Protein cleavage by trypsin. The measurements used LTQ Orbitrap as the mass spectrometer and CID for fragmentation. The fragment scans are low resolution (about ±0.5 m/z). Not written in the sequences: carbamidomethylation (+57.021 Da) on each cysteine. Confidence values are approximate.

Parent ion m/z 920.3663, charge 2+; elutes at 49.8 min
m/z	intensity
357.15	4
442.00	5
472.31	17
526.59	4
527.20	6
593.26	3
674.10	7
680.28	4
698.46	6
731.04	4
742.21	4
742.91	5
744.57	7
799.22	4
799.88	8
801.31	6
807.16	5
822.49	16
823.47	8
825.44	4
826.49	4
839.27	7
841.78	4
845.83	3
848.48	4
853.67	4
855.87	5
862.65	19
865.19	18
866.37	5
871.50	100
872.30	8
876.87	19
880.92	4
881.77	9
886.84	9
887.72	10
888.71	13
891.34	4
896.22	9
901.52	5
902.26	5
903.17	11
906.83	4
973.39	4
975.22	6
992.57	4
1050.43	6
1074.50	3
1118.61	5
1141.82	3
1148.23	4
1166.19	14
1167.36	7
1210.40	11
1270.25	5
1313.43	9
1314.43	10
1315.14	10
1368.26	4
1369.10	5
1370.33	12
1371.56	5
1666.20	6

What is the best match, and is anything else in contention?
[-17.0265]-QMNLGFGDES[+79.9663]PEPEAR 0.99

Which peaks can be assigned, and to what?
y4 at 472.31; y7 at 865.19; y10 at 1166.19; y11 at 1313.43; y12 at 1370.33; y13++ at 742.21; y14++ at 799.22; b5 at 527.20; b6 at 674.10; b7 at 731.04; b9 at 975.22; b12 at 1368.26; y6-H2O at 680.28; y8-H3PO4 at 896.22; y10-H2O at 1148.23; b12-H3PO4 at 1270.25; a4 at 442.00; parent-H3PO4++ at 871.50; y7 isotope at 866.37; y10 isotope at 1167.36

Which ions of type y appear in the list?
y4, y7, y10, y11, y12, y13 and y14.

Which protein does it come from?
Rho GTPase-activating protein 23 (Arhgap23, Q69ZH9), residues 506 to 521.

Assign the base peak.
Assignment for m/z 871.50: parent-H3PO4++, i.e. the whole peptide after loss of phosphoric acid.

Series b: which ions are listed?
b5, b6, b7, b9 and b12.